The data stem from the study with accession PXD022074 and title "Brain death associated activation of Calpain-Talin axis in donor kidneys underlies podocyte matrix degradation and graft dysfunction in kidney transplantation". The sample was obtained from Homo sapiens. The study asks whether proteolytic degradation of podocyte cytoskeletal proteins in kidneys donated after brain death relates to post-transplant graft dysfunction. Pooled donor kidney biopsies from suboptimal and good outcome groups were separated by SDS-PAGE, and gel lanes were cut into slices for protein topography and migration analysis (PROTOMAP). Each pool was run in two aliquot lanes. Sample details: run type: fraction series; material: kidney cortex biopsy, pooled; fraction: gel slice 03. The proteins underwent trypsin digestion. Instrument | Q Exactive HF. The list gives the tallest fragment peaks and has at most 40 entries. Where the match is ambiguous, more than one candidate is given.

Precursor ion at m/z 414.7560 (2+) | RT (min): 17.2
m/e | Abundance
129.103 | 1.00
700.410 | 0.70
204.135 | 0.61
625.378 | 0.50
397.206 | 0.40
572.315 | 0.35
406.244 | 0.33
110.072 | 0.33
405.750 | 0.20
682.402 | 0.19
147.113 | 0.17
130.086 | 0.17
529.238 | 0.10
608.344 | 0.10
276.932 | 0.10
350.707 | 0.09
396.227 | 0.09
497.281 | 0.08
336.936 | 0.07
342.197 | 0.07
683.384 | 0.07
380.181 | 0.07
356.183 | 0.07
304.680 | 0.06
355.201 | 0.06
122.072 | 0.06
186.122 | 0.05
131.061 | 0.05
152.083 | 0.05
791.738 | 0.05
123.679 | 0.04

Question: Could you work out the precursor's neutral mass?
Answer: By the relation M = (m/z − 1.00728) × 2, M is 827.497 Da.

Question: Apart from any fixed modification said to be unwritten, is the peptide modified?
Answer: No, nothing to report.

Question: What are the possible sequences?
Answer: KKRPDGK
Estimated confidence: almost certain, 98%
Other possibilities: n/a

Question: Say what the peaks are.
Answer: {"y1-H2O+": 129.10, "y1-NH3+": 130.09, "y1+": 147.11, "y2-H2O+": 186.12, "y2+": 204.14, "b5-NH3++": 304.68, "y6-NH3++": 342.20, "y6++": 350.71, "prec-H2O++": 405.75, "prec-NH3++": 406.24, "internal-KRPD": 497.28, "y5+": 572.32, "b5+": 625.38, "b6+": 682.40, "y6-NH3+": 683.38, "y6+": 700.41}